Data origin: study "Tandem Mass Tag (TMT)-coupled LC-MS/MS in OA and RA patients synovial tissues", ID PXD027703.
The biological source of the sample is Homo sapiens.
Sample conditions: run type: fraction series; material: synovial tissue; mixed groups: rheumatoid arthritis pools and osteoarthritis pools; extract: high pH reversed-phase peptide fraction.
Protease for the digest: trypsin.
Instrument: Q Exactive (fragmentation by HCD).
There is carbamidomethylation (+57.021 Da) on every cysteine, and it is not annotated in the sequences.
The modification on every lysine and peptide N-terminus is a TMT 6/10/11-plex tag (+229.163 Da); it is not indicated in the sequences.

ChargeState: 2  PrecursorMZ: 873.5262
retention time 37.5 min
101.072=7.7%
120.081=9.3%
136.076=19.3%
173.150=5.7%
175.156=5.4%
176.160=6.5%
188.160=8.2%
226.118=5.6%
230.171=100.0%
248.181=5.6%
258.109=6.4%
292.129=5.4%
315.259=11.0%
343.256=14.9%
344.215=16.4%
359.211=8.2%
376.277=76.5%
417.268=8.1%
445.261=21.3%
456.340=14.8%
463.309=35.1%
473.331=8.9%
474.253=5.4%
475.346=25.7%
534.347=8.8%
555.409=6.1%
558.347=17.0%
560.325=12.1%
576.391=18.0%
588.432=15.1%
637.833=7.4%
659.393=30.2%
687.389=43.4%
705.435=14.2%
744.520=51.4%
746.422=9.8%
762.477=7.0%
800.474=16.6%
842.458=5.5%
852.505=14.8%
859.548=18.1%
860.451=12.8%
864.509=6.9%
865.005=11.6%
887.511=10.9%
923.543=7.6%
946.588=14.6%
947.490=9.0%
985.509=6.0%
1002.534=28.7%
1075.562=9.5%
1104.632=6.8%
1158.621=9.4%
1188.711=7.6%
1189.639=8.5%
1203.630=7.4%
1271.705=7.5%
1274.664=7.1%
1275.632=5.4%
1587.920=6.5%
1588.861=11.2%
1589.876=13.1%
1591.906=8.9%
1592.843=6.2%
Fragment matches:
- tag ion, 230.171
- b1, 344.215
- y1, 376.277
- a2, 417.268
- b2, 445.261
- y2, 475.346
- b3, 558.347
- y3, 588.432
- a4, 659.393
- b4, 687.389
- y5, 744.520
- b5, 800.474
- y6, 859.548
- prec-NH3++, 865.005
- b6, 887.511
- y7, 946.588
- b7-NH3, 985.509
- b7, 1002.534
- b9, 1158.621
- y9, 1188.711
- b10, 1271.705
Sequence: NTLELSN(+0.98)GVIVK 99%
Modified residues: deamidation on N7; Elemental formula: C72[13C]8H138N16[15N]2O24; Theoretical neutral mass: 1745.0340 Da; Precursor mass error: +2.2 ppm; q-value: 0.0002; Protein match: Apolipoprotein B-100 (APOB, P04114); Residues: 2865-2876